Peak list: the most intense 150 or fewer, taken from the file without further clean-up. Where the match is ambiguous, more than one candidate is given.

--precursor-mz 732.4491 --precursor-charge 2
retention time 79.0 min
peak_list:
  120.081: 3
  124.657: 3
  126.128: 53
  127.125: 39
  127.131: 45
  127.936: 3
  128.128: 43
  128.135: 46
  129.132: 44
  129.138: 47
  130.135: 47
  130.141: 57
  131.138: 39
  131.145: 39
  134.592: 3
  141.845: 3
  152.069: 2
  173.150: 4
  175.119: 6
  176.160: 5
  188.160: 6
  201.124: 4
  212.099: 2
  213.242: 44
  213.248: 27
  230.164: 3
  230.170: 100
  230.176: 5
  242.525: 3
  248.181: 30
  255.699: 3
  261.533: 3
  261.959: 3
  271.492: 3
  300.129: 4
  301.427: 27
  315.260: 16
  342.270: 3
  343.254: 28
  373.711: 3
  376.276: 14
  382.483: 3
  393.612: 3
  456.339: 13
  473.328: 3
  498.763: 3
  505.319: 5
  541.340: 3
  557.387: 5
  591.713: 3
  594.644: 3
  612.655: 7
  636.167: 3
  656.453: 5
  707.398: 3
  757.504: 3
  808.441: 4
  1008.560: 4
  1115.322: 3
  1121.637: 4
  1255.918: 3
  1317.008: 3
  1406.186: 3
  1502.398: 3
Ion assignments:
- y1 +K[+229.1629], 376.276
- y2 +E, 505.319
- y4 +AM, 707.398
- y5 +T, 808.441
- y7 +TV, 1008.560
- y8 +I, 1121.637
- b1 +[+229.1629]-L, 343.254
- b2 +I, 456.339
- b3 +T, 557.387
- b4 +V, 656.453
- b5 +T, 757.504
- a1, 315.260
- whole tag, 230.170
- tag reporter, 126.128
- tag reporter, 127.125
- tag reporter, 127.131
- tag reporter, 128.128
- tag reporter, 128.135
- tag reporter, 129.132
- tag reporter, 129.138
- tag reporter, 130.135
- tag reporter, 130.141
- tag reporter, 131.138
- tag reporter, 131.145
Sequence: [+229.1629]-LITVTAMEK[+229.1629]
Conf.: 0.99
PTMs: a TMT 6/10/11-plex tag on the N-terminus and a TMT 6/10/11-plex tag on K9 | Elemental formula: C60[13C]8H120N12[15N]2O18S | Precursor error: +0.1 ppm | Matched intensity: 74% | Backbone bonds with an ion: 7 of 8 | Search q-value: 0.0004 | Species: Mus musculus | Precursor neutral mass: 1462.884 Da | Order not shown by the fragments: A6-M7

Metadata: The sample originates from Mus musculus. Sample conditions: run type: fraction series; material: hippocampus; time: 12 months of age; extract: RIPA-insoluble fraction (8 M urea, 2% SDS); tmt mix: wild type and N40K transgenic; fraction: 29. The protein sample was treated with trypsin for digestion. Instrument and fragmentation method: Q Exactive HF, HCD.